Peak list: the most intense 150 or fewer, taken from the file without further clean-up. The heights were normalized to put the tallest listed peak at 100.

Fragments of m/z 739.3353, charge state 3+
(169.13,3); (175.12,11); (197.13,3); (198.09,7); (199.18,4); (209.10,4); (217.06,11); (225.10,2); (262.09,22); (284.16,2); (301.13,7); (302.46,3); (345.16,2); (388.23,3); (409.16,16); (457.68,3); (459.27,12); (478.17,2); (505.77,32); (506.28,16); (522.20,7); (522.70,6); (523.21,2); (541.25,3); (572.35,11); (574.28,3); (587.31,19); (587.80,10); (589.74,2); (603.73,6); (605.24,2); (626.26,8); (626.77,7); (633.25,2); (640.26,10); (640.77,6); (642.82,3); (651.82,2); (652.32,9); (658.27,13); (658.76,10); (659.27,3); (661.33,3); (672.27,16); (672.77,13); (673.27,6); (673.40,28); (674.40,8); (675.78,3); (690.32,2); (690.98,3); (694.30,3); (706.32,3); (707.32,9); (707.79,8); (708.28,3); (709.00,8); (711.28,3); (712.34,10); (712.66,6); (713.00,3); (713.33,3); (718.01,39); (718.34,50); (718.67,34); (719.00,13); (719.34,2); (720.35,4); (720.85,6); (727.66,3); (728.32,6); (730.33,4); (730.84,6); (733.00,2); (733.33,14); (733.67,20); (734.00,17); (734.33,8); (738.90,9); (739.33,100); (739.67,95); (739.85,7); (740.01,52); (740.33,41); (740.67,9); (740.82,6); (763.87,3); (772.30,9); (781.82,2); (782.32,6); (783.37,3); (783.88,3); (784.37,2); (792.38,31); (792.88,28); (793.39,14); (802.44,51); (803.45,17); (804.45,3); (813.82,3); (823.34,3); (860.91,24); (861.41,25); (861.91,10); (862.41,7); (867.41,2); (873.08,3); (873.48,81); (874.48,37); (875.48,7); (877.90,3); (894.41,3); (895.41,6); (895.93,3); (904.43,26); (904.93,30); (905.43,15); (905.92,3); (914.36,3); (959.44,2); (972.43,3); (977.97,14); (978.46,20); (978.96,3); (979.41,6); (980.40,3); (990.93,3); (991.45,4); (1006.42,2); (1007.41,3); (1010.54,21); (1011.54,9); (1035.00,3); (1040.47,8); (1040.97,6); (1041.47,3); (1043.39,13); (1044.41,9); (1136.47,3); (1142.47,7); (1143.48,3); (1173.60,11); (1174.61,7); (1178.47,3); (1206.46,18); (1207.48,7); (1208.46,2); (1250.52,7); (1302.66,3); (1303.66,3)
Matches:
1) M[Oxidation]NFSHGSHEYHAETIANVR (0.99)
Modified residues: oxidation on M1 | Formula: C94H138N30O31S | Matched intensity: 62% | Backbone bonds with an ion: 17 of 18 | Order taken from the database: N17-V18
Matched peaks: 175.12 y1; 198.09 b2-CH4SO; 209.10 internal HA; 225.10 internal SH; 262.09 b2; 301.13 internal YH; 345.16 b3-CH4SO; 388.23 y3; 409.16 b3; 457.68 b8++; 459.27 y4; 478.17 b4-H2O; 505.77 y9++; 506.28 y9++ M+1; 522.20 b9++; 522.70 b9++ M+1; 523.21 b9++ M+2; 572.35 y5; 587.31 y10++; 587.80 y10++ M+1; 603.73 b10++; 633.25 b5; 642.82 y11-H2O++; 651.82 y11++; 672.27 b11++; 672.77 b11++ M+1; 673.27 b11++ M+2; 673.40 y6; 674.40 y6 M+1; 707.79 b12++; 708.28 b12++ M+1; 718.01 parent-CH4SO+++; 718.34 parent-CH4SO+++ M+1; 718.67 parent-CH4SO+++ M+2; 719.00 parent-CH4SO+++ M+3; 720.35 y12++; 733.33 parent-H2O+++; 733.67 parent-H2O+++ M+1; 734.00 parent-H2O+++ M+2; 734.33 parent-H2O+++ M+3; 763.87 y13++; 772.30 b13++; 783.37 y14-H2O++; 783.88 y14-H2O++ M+1; 792.38 y14++; 792.88 y14++ M+1; 802.44 y7; 803.45 y7 M+1; 804.45 y7 M+2; 813.82 b14-H2O++; 860.91 y15++; 861.41 y15++ M+1; 861.91 y15++ M+2; 873.48 y8; 874.48 y8 M+1; 875.48 y8 M+2; 895.41 y16-H2O++; 904.43 y16++; 904.93 y16++ M+1; 905.43 y16++ M+2; 905.92 y16++ M+3; 914.36 b8; 977.97 y17++; 978.46 y17++ M+1; 978.96 y17++ M+2; 1010.54 y9; 1011.54 y9 M+1; 1035.00 y18++; 1043.39 b9; 1142.47 b10-CH4SO; 1173.60 y10; 1174.61 y10 M+1; 1178.47 a10; 1206.46 b10; 1207.48 b10 M+1

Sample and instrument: organism=Nasonia vitripennis. Digested with trypsin. The experiment used Q Exactive HF as its mass spectrometer.